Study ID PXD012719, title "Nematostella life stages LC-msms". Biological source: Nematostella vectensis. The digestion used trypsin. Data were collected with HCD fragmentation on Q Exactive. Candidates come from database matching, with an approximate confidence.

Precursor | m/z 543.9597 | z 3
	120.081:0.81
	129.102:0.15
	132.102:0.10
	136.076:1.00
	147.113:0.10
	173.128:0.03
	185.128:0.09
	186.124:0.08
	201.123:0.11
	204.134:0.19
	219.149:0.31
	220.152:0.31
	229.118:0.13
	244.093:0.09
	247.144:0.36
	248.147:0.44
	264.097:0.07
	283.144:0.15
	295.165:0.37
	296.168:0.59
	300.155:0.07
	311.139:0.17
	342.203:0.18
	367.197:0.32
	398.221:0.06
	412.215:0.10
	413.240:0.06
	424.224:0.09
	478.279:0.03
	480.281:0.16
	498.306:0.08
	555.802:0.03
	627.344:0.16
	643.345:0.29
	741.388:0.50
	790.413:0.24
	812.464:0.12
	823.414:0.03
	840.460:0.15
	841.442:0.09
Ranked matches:
#1 LRDLENVFYLYGK, probability 99%
Calculated monoisotopic mass: 1628.8562 Da; Explained intensity: 69%; Backbone bonds with an ion: 9 of 12; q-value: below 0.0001; Protein: Uncharacterized protein (NEMVEDRAFT_v1g196990, A7RGY6); Position in protein: 19-31; Species: Nematostella vectensis; Residues the ladder does not order: L1-L4
Matched peaks: y1 +K 147.113, y2 +G 204.134, y3 +Y 367.197, y4 +L 480.281, y5 +Y 643.345, y6 +F 790.413, b4 498.306, b5 +E 627.344, b6 +N 741.388, b7 +V 840.460, y1-H2O 129.102, y2-H2O 186.124, b7-NH3^2+ 412.215, a7 812.464, int DL-CO 201.123, int VF-CO 219.149, int DL 229.118, int EN 244.093, int VF 247.144, int FY-CO 283.144, int FY 311.139, int FYL 424.224, immonium F 120.081, immonium Y 136.076